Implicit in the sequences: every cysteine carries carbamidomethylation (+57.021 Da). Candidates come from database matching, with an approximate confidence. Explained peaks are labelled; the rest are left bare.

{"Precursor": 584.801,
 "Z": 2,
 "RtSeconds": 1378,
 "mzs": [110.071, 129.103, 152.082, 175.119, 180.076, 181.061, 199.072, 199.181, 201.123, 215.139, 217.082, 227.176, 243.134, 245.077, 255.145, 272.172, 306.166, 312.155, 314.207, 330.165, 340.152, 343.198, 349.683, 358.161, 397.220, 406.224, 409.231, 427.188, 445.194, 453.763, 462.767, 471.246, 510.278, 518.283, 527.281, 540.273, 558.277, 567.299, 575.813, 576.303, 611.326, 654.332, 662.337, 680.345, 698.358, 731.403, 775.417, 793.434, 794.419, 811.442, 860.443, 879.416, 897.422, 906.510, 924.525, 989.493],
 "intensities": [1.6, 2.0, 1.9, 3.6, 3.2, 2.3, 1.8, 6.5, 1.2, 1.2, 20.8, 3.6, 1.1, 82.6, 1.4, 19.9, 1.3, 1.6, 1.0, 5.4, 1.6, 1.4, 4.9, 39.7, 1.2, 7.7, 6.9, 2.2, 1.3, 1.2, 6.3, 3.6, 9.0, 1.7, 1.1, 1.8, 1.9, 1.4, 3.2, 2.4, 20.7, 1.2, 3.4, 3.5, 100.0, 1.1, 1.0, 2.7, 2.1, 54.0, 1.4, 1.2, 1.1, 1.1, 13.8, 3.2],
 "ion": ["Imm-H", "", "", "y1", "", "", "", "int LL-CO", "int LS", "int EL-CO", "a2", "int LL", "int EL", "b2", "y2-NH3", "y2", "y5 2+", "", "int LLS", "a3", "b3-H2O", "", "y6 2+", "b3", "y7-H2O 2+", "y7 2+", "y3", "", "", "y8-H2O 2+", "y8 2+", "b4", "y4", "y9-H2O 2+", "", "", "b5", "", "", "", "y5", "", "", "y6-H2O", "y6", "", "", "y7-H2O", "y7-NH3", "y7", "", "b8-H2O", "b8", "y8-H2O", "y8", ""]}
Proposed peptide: DELLSTTHPR (very strong)
Modifications: none; Intensity explained: 92%

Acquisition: For these spectra the fragmentation method was HCD. Sample: chemically synthesised peptides.